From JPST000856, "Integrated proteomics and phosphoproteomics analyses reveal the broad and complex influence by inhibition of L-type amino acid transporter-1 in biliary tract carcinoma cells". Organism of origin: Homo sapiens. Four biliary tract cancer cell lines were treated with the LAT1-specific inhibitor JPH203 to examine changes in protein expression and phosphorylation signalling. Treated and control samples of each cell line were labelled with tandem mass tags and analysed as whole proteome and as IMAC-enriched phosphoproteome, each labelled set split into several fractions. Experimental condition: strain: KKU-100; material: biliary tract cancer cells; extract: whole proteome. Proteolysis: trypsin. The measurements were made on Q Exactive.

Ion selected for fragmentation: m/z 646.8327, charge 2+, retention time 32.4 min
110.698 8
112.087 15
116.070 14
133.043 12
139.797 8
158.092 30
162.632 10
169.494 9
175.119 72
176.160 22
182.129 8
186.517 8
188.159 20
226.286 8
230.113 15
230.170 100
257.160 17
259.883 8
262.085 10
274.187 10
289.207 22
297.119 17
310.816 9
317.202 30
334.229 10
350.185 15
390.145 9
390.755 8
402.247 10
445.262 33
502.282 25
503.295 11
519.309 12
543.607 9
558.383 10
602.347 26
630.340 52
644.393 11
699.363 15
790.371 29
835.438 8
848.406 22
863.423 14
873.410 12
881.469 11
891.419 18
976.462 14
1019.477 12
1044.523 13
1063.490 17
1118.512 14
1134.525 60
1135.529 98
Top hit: [TMT6plex]-SQGQC[Carbamidomethyl]TQVR - almost certain, 99%
Mods: a TMT 6/10/11-plex tag on the N-terminus and carbamidomethylation on C5
Matched intensity: 55%
Bond coverage: 8 of 8
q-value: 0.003
From protein: Small ribosomal subunit protein eS28 (RPS28, P62857)
Position in protein: 23-31
Observed mass: 1291.651 Da
Residues whose order the peaks leave open: none
Assignments: 175.119 -> y1, 274.187 -> y2, 402.247 -> y3, 503.295 -> y4, 848.406 -> y7, 976.462 -> y8, 317.202 -> b1, 445.262 -> b2, 502.282 -> b3, 630.340 -> b4, 790.371 -> b5, 891.419 -> b6, 1019.477 -> b7, 158.092 -> y1-17, 257.160 -> y2-17, 873.410 -> b6-18, 289.207 -> a1, 602.347 -> a4, 863.423 -> a6, 390.145 -> internal-QC[Carbamidomethyl]T, 112.087 -> Imm-R-17, 133.043 -> Imm-C(cam), 230.170 -> whole tag